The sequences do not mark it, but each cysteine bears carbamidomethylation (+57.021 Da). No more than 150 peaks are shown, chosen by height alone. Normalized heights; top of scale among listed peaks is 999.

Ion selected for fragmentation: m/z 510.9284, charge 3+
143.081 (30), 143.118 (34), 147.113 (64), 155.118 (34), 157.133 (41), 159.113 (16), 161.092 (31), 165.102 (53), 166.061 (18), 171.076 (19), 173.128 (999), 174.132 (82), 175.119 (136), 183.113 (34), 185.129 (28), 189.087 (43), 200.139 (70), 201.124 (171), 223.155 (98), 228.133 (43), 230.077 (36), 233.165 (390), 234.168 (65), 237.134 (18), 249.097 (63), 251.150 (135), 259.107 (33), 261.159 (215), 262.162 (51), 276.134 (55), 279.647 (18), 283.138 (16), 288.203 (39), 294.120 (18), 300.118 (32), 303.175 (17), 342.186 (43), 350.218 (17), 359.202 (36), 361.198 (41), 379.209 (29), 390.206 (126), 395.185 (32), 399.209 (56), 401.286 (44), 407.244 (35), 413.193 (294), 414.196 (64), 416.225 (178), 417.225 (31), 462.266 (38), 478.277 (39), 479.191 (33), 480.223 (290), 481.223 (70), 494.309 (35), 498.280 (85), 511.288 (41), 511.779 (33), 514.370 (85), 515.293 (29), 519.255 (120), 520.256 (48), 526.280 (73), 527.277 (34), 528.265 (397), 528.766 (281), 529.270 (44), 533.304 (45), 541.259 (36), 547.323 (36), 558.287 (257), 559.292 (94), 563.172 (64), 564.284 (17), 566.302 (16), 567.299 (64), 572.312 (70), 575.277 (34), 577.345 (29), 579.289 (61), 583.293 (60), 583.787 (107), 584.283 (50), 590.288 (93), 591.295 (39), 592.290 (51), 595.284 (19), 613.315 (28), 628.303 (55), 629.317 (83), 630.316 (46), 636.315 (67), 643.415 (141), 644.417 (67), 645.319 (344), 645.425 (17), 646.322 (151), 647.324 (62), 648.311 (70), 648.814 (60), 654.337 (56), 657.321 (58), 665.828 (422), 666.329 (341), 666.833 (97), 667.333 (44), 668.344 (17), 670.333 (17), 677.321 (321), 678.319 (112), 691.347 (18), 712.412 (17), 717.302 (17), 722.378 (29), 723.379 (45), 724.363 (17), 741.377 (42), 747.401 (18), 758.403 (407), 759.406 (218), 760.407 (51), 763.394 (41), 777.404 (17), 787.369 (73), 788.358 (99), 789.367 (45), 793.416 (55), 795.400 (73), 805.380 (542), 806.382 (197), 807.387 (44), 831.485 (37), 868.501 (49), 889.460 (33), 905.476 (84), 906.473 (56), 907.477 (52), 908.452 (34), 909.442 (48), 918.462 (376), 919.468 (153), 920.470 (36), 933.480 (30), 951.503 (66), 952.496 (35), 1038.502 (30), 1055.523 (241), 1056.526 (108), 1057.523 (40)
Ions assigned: {"173.128": "a2+", "174.132": "a2+ iso1", "175.119": "y1+", "183.113": "b2-H2O+", "201.124": "b2+", "223.155": "internal-HI-CO", "233.165": "internal-IF-CO", "234.168": "internal-IF-CO iso1", "251.150": "internal-HI", "261.159": "internal-IF", "262.162": "internal-IF iso1", "276.134": "internal-FQ", "303.175": "y2+", "379.209": "internal-QHI", "390.206": "y3+", "413.193": "internal-FQH", "414.196": "internal-FQH iso1", "519.255": "y4+", "520.256": "y4+ iso1", "526.280": "internal-IFQH", "528.265": "y9++", "528.766": "y9++ iso1", "529.270": "y9++ iso2", "583.293": "y10-H2O++", "590.288": "y5+", "591.295": "y5+ iso1", "592.290": "y10++", "613.315": "b5+", "657.321": "y11-NH3++", "665.828": "y11++", "666.329": "y11++ iso1", "666.833": "y11++ iso2", "667.333": "y11++ iso3", "677.321": "y6+", "678.319": "y6+ iso1", "787.369": "y7-H2O+", "788.358": "y7-NH3+", "789.367": "y7-NH3+ iso1", "805.380": "y7+", "806.382": "y7+ iso1", "807.387": "y7+ iso2", "918.462": "y8+", "919.468": "y8+ iso1", "920.470": "y8+ iso2", "1038.502": "y9-NH3+", "1055.523": "y9+", "1056.526": "y9+ iso1", "1057.523": "y9+ iso2"}
Assignment: SIFQHIQSAQ[+0.9840]SQR
Confidence: 95%
Molecular formula: C65H103N21O22 | Monoisotopic mass: 1529.7587 Da | Intensity explained: 56% | From protein: Thyroid hormone receptor-associated protein 3 (THRAP3, Q9Y2W1) | Residues: 609-621 | Taxon: Homo sapiens | Precursor neutral mass: 1529.763 Da | Order taken from the database: S1-I2

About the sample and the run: Sample: Homo sapiens. Conditions of this sample: strain: NB4; material: cells; medium: RPMI-1640; method: label-free nanoLC-MS/MS, Q Exactive, Top10 HCD. The enzyme used for digestion was trypsin. Fragmentation by HCD.